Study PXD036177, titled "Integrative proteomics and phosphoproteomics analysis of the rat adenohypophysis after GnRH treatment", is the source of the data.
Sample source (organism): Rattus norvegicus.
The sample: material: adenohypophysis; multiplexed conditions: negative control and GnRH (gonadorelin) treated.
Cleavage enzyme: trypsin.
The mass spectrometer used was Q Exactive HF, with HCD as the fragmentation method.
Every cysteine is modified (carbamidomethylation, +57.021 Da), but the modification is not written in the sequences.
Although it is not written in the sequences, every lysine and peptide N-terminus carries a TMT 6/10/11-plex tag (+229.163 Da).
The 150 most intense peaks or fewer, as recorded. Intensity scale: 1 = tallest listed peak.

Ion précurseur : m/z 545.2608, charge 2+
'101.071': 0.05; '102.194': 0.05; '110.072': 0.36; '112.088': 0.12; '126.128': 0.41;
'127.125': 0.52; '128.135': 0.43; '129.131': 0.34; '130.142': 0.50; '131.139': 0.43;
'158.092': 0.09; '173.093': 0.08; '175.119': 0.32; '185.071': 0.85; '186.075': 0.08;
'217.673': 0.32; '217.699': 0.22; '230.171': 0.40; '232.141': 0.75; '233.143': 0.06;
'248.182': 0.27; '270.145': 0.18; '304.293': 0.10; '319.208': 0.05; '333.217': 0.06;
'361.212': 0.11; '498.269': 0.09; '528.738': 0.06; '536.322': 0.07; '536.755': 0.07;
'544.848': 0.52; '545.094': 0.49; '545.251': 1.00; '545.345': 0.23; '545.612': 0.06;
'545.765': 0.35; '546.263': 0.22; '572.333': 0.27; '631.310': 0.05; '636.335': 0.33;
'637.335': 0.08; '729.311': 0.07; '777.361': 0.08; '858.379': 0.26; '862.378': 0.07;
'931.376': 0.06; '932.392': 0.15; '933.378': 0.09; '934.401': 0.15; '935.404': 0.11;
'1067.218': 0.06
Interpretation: MHMNDGR (very likely)
Error: +1.1 ppm; Protein's organism: Rattus norvegicus; Observed mass: 1088.507 Da
Annotated peaks:
110.072,imm(H)
112.088,imm(R-NH3)
126.128,reporter
127.125,reporter
128.135,reporter
129.131,reporter
130.142,reporter
131.139,reporter
158.092,y1-NH3
175.119,y1
230.171,intact tag
232.141,y2
233.143,y2 isotope
333.217,a1
361.212,b1
498.269,b2
729.311,y6
858.379,b5